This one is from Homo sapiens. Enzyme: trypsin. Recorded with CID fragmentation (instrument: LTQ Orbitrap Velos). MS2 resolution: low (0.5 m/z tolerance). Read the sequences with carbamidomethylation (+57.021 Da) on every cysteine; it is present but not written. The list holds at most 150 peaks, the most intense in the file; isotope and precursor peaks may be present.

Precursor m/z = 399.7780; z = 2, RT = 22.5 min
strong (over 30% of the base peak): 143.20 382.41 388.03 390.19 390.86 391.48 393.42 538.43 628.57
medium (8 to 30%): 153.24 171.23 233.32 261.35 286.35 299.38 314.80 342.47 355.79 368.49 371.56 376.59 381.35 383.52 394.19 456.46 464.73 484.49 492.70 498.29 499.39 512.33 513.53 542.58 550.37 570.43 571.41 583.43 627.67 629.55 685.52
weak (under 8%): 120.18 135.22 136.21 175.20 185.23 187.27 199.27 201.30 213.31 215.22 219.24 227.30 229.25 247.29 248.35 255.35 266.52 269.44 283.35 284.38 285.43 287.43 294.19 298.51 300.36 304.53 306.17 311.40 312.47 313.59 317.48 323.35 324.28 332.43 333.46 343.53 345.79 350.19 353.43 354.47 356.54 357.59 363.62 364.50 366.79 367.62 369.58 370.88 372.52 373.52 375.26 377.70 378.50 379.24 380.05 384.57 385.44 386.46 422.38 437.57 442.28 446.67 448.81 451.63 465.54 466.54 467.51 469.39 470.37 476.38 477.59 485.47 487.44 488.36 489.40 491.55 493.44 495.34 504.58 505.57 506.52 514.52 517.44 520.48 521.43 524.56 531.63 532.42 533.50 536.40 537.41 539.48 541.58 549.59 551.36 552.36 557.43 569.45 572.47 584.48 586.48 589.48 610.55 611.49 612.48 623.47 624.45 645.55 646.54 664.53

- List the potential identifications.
  GIDLLK(+6)K(+6)
Est. probability: 0.95

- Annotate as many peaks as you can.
  143.20: a(2)
153.24: y(1) or b(2)-H2O
171.23: b(2)
286.35: b(3)
314.80: y(5)++ or b(6)-H2O++
371.56: y(6)++
381.35: b(4)-H2O
382.41: y(3)-H2O
383.52: y(3)-H2O 13C
390.86: prec-H2O++
512.33: b(5)
513.53: y(4)
514.52: y(4) 13C
628.57: y(5)
629.55: y(5) 13C
646.54: b(6)